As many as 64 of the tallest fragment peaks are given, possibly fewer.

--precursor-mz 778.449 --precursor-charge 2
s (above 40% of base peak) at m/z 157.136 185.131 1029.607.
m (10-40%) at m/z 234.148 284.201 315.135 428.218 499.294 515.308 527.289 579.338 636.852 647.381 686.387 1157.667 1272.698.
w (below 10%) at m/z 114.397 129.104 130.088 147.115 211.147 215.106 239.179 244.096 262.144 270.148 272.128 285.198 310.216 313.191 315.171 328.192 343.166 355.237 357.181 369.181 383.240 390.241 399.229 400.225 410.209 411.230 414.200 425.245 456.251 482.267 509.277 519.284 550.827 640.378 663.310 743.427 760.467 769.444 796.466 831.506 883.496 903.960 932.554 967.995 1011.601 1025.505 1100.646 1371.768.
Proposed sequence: ALVDGAPTAIKEGVSK 50%; ALVDGAPTALKEGVSK 50%
Measured neutral mass: 1554.883 Da
Fragment matches (top candidate):
m/z 129.10: y(1)-H2O
m/z 130.09: y(1)-NH3
m/z 147.12: y(1)
m/z 157.14: a(2)
m/z 185.13: b(2)
m/z 215.11: int VD
m/z 234.15: y(2)
m/z 244.10: int DGA
m/z 270.15: int APT
m/z 272.13: int VDG
m/z 284.20: b(3)
m/z 315.17: int KEG
m/z 328.19: int LVD
m/z 343.17: int VDGA
m/z 390.24: y(4)
m/z 399.23: b(4)
m/z 456.25: b(5)
m/z 499.29: a(6)
m/z 509.28: b(6)-H2O
m/z 515.31: y(10)++
m/z 519.28: y(5)
m/z 527.29: b(6)
m/z 550.83: y(11)++
m/z 579.34: y(12)++
m/z 636.85: y(13)++
m/z 640.38: int PTAIKE
m/z 647.38: y(6)
m/z 686.39: y(14)++
m/z 760.47: y(7)
m/z 769.44: p-H2O++
m/z 831.51: y(8)
m/z 932.55: y(9)
m/z 1011.60: y(10)-H2O
m/z 1029.61: y(10)
m/z 1100.65: y(11)
m/z 1157.67: y(12)
m/z 1272.70: y(13)
m/z 1371.77: y(14)

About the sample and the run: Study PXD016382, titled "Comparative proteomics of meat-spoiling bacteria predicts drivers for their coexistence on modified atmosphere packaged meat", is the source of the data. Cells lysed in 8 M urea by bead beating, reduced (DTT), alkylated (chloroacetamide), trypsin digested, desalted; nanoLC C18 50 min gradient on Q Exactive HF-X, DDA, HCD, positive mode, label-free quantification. Sample details: material: bacterial cells; medium: meat simulation medium; time: exponential growth phase. Digestion of the proteins employed trypsin. Tandem mass spectra were obtained on Q Exactive HF-X by means of HCD fragmentation.